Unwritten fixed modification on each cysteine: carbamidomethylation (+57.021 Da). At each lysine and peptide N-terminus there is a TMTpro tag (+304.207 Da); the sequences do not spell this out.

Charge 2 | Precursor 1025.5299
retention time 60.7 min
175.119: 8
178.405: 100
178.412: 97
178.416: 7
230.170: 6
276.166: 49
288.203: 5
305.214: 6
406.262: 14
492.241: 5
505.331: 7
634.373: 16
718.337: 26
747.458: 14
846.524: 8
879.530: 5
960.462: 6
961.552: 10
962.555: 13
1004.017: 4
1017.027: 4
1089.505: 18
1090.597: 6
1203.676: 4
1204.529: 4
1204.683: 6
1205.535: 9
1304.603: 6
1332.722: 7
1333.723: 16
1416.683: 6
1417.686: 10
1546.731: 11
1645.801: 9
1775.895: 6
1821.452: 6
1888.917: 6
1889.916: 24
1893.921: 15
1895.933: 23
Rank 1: TVELVDELEPETDTR
Conf.: confident, 99%
Modified residues: only the fixed ones
Formula: C81[13C]7H145N19[15N]2O34
Theoretical neutral mass: 2049.0438 Da
Explained intensity: 38%
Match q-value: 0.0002
Source protein: Ribonuclease P protein subunit p20 (POP7, O75817)
Protein positions: 104-118
Organism: Homo sapiens
Observed mass: 2049.045 Da
Order not shown by the fragments: P10-E11, T12-D13
Peak identities:
175.119: 8 [y_1]
178.405: 100 [unassigned]
178.412: 97 [unassigned]
178.416: 7 [unassigned]
230.170: 6 [unassigned]
276.166: 49 [y_2]
288.203: 5 [unassigned]
305.214: 6 [tag ion]
406.262: 14 [b_1]
492.241: 5 [y_4]
505.331: 7 [b_2]
634.373: 16 [b_3]
718.337: 26 [y_6]
747.458: 14 [b_4]
846.524: 8 [b_5]
879.530: 5 [unassigned]
960.462: 6 [y_8]
961.552: 10 [b_6]
962.555: 13 [unassigned]
1004.017: 4 [unassigned]
1017.027: 4 [unassigned]
1089.505: 18 [y_9]
1090.597: 6 [b_7]
1203.676: 4 [b_8]
1204.529: 4 [y_10]
1204.683: 6 [b_8 M+1]
1205.535: 9 [unassigned]
1304.603: 6 [unassigned]
1332.722: 7 [b_9]
1333.723: 16 [unassigned]
1416.683: 6 [y_12]
1417.686: 10 [y_12 M+1]
1546.731: 11 [unassigned]
1645.801: 9 [unassigned]
1775.895: 6 [unassigned]
1821.452: 6 [unassigned]
1888.917: 6 [unassigned]
1889.916: 24 [unassigned]
1893.921: 15 [unassigned]
1895.933: 23 [unassigned]

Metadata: Source organism: Homo sapiens. HCT116 NP-40 lysates treated 30 min with 1 mM metabolite or water, heated 48-58 °C, soluble fraction pooled, SP3 trypsin/LysC digestion, TMTpro labelling, basic RP fractionation (12 fractions), nanoLC-MS/MS on Orbitrap Fusion Lumos, HCD MS2. The digesting enzyme was trypsin. Spectra were recorded on Orbitrap Fusion Lumos using HCD fragmentation.